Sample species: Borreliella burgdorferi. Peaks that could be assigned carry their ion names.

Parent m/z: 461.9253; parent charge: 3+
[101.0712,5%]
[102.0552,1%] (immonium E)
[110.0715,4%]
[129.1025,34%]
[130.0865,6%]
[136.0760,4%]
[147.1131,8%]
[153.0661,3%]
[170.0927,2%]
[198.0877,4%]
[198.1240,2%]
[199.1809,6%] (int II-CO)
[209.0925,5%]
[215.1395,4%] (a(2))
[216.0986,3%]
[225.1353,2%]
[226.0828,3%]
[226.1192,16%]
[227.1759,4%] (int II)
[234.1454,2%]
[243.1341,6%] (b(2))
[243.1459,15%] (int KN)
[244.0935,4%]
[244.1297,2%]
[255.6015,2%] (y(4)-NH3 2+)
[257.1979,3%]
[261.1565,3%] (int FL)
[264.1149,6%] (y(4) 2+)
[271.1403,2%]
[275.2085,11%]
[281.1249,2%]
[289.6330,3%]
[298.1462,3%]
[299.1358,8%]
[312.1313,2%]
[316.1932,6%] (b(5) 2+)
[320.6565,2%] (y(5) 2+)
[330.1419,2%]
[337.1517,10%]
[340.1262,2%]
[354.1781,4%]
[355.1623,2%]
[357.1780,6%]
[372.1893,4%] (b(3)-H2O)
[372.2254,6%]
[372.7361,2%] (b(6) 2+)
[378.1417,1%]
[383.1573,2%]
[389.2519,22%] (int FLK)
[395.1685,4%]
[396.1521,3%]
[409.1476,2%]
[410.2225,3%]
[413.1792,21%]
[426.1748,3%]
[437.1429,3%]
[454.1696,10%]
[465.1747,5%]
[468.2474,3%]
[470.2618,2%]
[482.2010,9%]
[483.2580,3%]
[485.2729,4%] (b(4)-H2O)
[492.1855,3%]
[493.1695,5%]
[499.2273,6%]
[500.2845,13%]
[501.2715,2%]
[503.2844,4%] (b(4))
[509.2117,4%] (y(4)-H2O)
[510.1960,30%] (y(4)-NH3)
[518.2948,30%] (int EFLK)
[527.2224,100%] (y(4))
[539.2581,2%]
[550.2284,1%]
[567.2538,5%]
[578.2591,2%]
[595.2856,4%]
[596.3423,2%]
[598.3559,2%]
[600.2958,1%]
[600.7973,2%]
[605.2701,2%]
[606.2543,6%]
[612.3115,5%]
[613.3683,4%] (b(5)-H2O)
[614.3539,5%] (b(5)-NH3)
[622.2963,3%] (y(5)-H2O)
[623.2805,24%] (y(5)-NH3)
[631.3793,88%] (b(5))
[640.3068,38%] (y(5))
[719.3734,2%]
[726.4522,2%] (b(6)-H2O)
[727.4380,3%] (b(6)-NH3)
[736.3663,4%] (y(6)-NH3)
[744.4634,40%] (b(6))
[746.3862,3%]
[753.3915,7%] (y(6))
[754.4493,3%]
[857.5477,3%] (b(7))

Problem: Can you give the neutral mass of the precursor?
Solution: Mass (neutral) 1382.754 Da, computed as (m/z − 1.00728) × 3.

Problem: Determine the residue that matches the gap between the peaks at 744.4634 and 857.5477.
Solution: The gap comes to 113.0843. The residue that fits is leucine or isoleucine (L/I), residue mass 113.0841.

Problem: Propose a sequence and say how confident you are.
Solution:
1. IEFLKIIS(ph)KNV, good